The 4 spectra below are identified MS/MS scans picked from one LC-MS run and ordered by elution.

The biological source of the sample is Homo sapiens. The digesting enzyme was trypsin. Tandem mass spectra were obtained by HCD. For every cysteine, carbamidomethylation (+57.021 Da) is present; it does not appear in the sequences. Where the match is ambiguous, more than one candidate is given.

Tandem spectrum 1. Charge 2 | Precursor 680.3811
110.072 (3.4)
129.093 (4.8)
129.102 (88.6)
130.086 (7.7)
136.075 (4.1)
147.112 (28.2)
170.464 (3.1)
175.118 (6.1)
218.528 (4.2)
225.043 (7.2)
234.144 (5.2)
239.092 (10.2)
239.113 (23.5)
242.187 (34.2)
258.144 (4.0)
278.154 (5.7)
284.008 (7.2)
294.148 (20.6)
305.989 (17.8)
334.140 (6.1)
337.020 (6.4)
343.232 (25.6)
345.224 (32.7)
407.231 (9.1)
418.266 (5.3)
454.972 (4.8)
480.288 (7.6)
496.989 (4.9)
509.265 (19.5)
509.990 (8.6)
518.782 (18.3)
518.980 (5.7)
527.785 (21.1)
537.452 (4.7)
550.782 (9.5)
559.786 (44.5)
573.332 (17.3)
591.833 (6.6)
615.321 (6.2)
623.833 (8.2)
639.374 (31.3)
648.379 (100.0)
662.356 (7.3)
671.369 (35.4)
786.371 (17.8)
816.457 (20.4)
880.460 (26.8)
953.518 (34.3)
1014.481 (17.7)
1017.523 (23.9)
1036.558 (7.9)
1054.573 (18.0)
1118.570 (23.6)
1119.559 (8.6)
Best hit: LKTHTMLQLM[+15.9949]K (confidence 90%)
Assigned peaks: 110.072 imm. H, 129.102 y1-H2O, 130.086 y1-NH3, 147.112 y1, 239.113 internal TH, 242.187 b2, 294.148 y2, 343.232 b3, 407.231 y3, 480.288 b4, 509.265 y8²⁺, 527.785 y9-CH4SO²⁺, 550.782 y9-H2O²⁺, 559.786 y9²⁺, 591.833 y10-CH4SO²⁺, 615.321 y10-NH3²⁺, 623.833 y10²⁺, 648.379 y5, 671.369 p-H2O²⁺, 880.460 y7, 953.518 b8, 1017.523 y8, 1054.573 y9-CH4SO, 1118.570 y9

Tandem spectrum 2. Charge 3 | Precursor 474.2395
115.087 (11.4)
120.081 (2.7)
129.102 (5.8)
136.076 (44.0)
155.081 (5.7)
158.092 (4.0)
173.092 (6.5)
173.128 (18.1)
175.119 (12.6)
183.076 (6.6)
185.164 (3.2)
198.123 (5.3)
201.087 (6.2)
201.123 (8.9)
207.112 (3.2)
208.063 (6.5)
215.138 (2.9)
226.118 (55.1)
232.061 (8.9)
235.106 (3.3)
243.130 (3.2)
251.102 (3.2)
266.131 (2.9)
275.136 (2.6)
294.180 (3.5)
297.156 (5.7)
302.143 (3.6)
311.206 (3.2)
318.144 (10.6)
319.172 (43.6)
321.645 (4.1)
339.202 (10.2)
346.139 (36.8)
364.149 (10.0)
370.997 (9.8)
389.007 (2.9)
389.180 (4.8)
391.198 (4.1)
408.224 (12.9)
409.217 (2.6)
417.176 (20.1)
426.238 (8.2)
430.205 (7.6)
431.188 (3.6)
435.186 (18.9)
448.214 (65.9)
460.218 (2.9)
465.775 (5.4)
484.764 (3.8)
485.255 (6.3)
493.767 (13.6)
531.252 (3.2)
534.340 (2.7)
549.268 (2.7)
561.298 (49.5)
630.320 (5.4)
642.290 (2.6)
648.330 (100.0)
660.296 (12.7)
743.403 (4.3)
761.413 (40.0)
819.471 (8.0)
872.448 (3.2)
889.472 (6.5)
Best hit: EAYAPQISLEGSR (confidence 99%)
Assigned peaks: 136.076 imm. Y, 158.092 y1-NH3, 173.092 a2, 173.128 internal IS-CO, 175.119 y1, 183.076 b2-H2O, 198.123 internal PQ-CO, 201.087 b2, 201.123 internal IS, 207.112 internal AY-CO, 226.118 internal PQ, 235.106 internal AY, 297.156 internal APQ, 302.143 y3-NH3, 319.172 y3, 339.202 internal PQI, 346.139 b3-H2O, 364.149 b3, 417.176 b4-H2O, 430.205 y4-H2O, 431.188 y4-NH3, 435.186 b4, 448.214 y4, 460.218 internal YAPQ, 484.764 y9-H2O²⁺, 485.255 y9-NH3²⁺, 493.767 y9²⁺, 561.298 y5, 630.320 y6-H2O, 642.290 b6-H2O, 648.330 y6, 660.296 b6, 743.403 y7-H2O, 761.413 y7, 872.448 y8-NH3, 889.472 y8

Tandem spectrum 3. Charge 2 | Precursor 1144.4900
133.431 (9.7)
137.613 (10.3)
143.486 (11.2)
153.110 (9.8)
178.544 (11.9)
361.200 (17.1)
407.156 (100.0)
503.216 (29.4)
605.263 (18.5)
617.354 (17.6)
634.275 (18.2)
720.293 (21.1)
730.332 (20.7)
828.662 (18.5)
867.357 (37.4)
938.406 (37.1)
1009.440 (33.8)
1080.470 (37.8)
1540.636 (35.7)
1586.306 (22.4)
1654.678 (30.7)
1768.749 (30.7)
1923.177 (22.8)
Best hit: QDYINLDESEAAAFDDEWR via the M+1 peak (confidence 85%) or QDYIN[+0.9840]LDESEAAAFDDEWR (confidence 5%)
Either deamidation, or the instrument picked a heavier isotope.
Assigned peaks, taking the likeliest candidate: 361.200 y2, 407.156 b3, 503.216 b4-NH3, 605.263 y4, 634.275 b5, 720.293 y5, 730.332 b6-NH3, 867.357 y6, 938.406 y7, 1009.440 y8, 1080.470 y9, 1540.636 y13

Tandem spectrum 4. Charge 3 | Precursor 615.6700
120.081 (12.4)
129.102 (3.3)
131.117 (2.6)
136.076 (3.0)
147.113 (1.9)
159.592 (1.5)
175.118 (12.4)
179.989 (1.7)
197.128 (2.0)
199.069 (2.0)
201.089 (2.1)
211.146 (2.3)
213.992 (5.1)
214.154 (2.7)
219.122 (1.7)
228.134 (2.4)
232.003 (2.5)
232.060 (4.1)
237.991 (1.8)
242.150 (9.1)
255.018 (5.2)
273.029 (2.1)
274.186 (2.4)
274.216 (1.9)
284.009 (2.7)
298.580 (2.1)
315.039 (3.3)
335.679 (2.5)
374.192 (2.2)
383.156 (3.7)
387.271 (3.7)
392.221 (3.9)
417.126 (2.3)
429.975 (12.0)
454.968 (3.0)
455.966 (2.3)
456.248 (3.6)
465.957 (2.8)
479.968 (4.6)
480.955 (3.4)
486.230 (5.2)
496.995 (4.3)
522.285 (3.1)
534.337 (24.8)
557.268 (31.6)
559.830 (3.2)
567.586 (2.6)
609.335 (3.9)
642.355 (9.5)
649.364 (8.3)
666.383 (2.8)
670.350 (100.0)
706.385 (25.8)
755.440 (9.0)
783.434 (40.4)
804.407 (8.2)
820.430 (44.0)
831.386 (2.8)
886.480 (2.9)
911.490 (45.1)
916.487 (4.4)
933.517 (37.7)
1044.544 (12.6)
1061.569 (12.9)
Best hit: REAEALLQLNGDFLVR via the M+1 peak (confidence 90%)
Assigned peaks: 120.081 imm. F, 175.118 y1, 201.089 internal EA, 214.154 internal LQ-CO, 228.134 internal LN, 242.150 internal LQ, 274.186 y2, 335.679 b6²⁺, 387.271 y3, 392.221 b7²⁺, 456.248 b8²⁺, 486.230 b4, 522.285 y9-H2O²⁺, 534.337 y4, 557.268 b5, 609.335 p-H2O³⁺, 642.355 a6, 649.364 y5, 670.350 b6, 706.385 y6, 755.440 a7, 783.434 b7, 820.430 y7, 911.490 b8, 916.487 y8-NH3, 933.517 y8, 1044.544 y9-NH3, 1061.569 y9